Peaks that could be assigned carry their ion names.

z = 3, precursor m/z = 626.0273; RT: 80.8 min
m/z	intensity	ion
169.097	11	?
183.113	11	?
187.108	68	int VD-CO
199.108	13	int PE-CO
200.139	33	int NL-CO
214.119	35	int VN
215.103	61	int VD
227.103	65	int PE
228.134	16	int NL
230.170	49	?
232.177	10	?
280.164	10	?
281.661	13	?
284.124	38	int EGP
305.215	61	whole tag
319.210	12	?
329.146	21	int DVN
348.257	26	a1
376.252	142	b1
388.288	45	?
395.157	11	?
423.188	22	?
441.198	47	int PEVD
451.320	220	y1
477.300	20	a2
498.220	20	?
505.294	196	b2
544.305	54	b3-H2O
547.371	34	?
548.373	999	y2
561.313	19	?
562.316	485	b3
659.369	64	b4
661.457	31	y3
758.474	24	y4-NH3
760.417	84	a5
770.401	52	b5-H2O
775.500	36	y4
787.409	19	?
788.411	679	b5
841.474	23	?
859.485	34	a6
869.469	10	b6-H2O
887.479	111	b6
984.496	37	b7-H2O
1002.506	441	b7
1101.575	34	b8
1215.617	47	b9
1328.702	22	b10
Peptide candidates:
  (+304.21)-AEGPEVDVNLPK(+304.21), probability 99%
Mods: a TMTpro tag on the N-terminus and a TMTpro tag on K12
Elemental formula: C71[13C]14H140N16[15N]4O26
Monoisotopic mass: 1875.0599 Da
Precursor error: +0.1 ppm
Cleavages seen: 11 of 11
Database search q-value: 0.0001
Species: Mus musculus

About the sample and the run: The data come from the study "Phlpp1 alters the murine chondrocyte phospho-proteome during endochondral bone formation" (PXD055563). Source organism: Mus musculus. Conditions of this sample: material: chondrocytes; extract: total protein (unenriched); fraction: 08. Digestion protease: trypsin. Note that the instrument was Orbitrap Fusion Lumos.